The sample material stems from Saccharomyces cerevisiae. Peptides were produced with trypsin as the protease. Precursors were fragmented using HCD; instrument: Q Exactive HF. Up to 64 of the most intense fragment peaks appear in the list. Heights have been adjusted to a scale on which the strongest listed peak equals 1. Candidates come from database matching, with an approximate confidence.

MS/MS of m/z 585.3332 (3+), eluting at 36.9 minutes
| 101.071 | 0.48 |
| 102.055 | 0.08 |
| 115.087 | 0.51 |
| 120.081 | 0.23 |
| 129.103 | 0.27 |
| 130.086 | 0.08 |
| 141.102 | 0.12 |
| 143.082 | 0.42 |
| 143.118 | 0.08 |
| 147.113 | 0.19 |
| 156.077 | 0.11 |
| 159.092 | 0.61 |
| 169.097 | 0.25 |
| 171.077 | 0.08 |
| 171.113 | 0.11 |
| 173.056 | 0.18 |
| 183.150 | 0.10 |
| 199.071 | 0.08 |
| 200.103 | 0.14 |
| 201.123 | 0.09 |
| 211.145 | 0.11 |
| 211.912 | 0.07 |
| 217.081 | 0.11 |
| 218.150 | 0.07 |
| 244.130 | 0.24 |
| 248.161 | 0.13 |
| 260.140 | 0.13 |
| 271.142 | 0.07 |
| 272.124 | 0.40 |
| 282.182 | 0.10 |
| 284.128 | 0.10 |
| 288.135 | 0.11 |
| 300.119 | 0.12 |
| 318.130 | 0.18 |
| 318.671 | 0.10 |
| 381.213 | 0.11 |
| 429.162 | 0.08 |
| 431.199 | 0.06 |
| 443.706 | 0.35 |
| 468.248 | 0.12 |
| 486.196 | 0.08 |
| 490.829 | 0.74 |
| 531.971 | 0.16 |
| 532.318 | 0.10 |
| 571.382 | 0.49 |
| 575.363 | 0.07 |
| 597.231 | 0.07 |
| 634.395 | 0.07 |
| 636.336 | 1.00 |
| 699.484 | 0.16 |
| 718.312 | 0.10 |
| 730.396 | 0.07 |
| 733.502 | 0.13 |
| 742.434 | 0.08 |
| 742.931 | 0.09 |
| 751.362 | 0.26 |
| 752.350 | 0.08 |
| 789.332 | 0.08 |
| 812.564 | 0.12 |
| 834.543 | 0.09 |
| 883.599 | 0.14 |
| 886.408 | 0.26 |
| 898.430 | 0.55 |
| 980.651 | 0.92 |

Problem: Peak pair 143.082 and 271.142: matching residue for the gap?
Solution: The match is glutamine (Q): gap 128.060, residue mass 128.059.

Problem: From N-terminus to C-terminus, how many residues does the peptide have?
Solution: Length: 16 residues.

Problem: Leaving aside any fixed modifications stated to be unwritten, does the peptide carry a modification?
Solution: No modifications to list.

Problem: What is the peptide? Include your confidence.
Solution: AAQSETWPAIKPLLTK (confident)

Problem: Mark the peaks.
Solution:
mz,ion
101.071,imm. Q
102.055,imm. E
115.087,a2
129.103,y1-H2O
130.086,y1-NH3
143.082,b2
147.113,y1
159.092,imm. W
248.161,y2
271.142,b3
282.182,internal PAI
300.119,internal SET-H2O
318.130,internal SET
490.829,y9(2+)
571.382,y5
634.395,y11(2+)
699.484,y6
742.434,y13(2+)
742.931,y13(2+) 13C
812.564,y7
883.599,y8
980.651,y9

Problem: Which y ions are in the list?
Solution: y1, y2, y5, y6, y7, y8, y9, y11 and y13.

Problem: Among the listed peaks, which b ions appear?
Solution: b2 and b3.